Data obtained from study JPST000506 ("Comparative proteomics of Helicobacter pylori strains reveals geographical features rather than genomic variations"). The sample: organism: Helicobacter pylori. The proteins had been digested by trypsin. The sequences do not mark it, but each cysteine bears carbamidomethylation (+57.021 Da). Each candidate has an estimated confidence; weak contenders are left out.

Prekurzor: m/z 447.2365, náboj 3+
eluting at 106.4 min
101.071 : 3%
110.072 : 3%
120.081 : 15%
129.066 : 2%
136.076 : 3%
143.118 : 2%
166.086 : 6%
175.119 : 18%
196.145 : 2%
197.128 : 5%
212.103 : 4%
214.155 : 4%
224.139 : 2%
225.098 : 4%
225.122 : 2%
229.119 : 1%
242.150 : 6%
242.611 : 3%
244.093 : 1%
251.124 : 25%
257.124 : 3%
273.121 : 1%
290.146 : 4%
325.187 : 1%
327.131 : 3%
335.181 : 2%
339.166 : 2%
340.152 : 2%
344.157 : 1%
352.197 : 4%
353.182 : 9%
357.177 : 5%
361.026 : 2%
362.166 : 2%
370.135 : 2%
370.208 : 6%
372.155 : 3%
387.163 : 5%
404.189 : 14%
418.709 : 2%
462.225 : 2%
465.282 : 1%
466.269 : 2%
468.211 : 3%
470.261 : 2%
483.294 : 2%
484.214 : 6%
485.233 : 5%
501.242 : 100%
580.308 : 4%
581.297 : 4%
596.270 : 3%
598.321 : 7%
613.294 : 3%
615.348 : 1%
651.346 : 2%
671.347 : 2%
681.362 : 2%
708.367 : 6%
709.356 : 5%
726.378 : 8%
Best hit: QIQLDAGIPNDR (confidence 99%)
PTMs: none
Chemical formula: C56H94N18O20
Precursor mass error: -1.1 ppm
Matched intensity: 78%
Backbone bonds with an ion: 10 of 11
Precursor neutral mass: 1338.688 Da
Stretches of unproven order: Q1-I2
Annotated peaks:
y4+	501.242
y4++	251.124
y1+	175.119
y3+	404.189
b3-NH3+	353.182
b7+	726.378
b5+	598.321
b3+	370.208
b2+	242.150
y4-NH3+	484.214
b7-H2O+	708.367
b7-NH3+	709.356
int. QLD	357.177
y3-NH3+	387.163
int. PN	212.103
b3-H2O+	352.197
y2+	290.146
a2+	214.155
b5-NH3+	581.297
b5-H2O+	580.308
a1+	101.071
int. PND	327.131
y4-NH3++	242.611
int. AG	129.066
b2-NH3+	225.122
b2-H2O+	224.139
y6+	671.347
b4-NH3+	466.269
b4+	483.294
b6-H2O+	651.346
int. IQLD	470.261
int. IPN	325.187
int. LD	229.119
int. DAG	244.093
b4-H2O+	465.282
y2-NH3+	273.121